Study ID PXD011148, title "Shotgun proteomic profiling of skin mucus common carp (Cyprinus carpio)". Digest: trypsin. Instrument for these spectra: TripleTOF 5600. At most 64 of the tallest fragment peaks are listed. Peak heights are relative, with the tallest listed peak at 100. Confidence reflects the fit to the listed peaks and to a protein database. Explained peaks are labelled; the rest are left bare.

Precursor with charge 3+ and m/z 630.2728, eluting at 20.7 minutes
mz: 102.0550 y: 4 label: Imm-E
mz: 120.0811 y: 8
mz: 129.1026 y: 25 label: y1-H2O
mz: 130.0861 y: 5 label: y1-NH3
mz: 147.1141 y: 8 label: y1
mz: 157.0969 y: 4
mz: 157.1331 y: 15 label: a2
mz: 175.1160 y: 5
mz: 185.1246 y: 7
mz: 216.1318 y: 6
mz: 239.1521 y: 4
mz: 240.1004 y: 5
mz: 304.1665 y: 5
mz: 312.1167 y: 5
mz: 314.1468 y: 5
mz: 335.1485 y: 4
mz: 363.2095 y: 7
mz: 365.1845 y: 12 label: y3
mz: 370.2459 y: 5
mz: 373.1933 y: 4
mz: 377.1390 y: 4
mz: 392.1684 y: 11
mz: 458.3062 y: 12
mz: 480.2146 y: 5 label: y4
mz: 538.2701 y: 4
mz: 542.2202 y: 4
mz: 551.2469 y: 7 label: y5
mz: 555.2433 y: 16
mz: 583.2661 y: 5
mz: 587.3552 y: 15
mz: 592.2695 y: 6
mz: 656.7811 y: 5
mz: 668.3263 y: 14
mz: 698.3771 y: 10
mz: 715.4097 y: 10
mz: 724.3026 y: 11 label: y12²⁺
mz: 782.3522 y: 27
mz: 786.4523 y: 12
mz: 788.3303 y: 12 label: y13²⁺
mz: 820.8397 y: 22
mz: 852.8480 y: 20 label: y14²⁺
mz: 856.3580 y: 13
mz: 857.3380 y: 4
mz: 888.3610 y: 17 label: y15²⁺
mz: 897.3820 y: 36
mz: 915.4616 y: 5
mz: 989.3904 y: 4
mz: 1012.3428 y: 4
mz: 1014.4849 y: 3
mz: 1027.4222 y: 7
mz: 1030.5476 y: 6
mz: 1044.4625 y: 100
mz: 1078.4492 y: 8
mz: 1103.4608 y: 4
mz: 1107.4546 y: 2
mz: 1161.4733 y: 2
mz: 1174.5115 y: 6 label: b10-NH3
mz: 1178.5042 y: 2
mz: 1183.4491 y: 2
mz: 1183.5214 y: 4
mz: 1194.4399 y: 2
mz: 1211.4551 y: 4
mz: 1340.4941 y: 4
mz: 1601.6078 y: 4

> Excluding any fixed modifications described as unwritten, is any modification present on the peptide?
Affirmative: oxidation on M11.

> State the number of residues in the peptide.
It contains 16 residues.

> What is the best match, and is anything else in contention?
LAEQAERYDDM(+15.99)ADSMK
How sure: 0.99
Runners-up: none

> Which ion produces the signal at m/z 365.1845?
m/z 365.1845 is labelled y3, which refers to the last 3 residues (SMK), charge 1+.

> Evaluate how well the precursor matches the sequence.
Error in ppm: -0.7 (calculated m/z 630.2732).